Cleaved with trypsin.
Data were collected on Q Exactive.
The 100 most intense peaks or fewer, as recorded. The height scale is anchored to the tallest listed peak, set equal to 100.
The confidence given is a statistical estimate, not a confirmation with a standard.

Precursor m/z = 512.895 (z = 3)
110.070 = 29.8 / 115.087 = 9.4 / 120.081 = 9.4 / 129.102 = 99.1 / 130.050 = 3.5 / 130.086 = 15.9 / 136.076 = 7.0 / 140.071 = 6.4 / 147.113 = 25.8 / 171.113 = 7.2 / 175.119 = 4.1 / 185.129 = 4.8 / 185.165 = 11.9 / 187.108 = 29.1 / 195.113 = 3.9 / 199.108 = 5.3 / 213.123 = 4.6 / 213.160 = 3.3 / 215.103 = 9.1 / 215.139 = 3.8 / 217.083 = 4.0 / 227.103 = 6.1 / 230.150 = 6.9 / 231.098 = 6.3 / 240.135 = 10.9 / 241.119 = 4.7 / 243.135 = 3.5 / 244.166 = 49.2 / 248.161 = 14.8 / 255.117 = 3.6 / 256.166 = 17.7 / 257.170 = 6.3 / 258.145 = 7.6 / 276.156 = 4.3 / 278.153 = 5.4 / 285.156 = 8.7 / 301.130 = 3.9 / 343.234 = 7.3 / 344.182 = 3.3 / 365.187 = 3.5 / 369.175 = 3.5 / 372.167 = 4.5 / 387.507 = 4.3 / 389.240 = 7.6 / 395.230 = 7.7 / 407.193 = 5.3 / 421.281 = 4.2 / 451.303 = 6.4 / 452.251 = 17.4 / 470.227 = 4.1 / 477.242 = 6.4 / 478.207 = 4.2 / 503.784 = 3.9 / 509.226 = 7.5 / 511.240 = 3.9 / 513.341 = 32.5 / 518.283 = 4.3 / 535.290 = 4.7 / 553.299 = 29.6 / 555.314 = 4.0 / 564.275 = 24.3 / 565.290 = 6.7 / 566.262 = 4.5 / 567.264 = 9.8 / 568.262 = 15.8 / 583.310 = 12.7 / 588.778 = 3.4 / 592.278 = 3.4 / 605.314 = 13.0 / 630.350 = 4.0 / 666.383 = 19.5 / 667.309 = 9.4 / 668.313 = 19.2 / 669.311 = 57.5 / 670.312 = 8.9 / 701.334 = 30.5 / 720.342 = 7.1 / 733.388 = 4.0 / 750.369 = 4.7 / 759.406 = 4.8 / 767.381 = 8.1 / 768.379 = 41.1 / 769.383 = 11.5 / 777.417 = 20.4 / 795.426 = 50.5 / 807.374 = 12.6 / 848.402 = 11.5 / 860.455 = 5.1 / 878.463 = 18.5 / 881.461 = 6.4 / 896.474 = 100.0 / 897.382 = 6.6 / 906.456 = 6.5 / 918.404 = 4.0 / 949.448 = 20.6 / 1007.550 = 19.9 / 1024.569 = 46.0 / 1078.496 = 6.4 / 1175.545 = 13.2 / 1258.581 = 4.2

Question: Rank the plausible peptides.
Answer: DVM(ox)PETFHSSNTR
Assignment confidence: 99%

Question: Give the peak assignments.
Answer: 110.07: Imm-H, 120.08: Imm-F, 175.12: y1, 187.11: a2, 215.10: b2, 477.24: y4, 478.21: b8-H2O²⁺, 564.28: y5, 701.33: y6, 848.40: y7, 949.45: y8, 1078.50: y9, 1175.55: y10, 1258.58: y11-CH4SO
Likely also present: KTEITGFTK (2+), giving 147.11: y1, 230.15: b2, 248.16: y2, 395.23: y3, 452.25: y4, 553.30: y5, 630.35: b6, 666.38: y6, 777.42: b7, 795.43: y7, 878.46: b8, 896.47: y8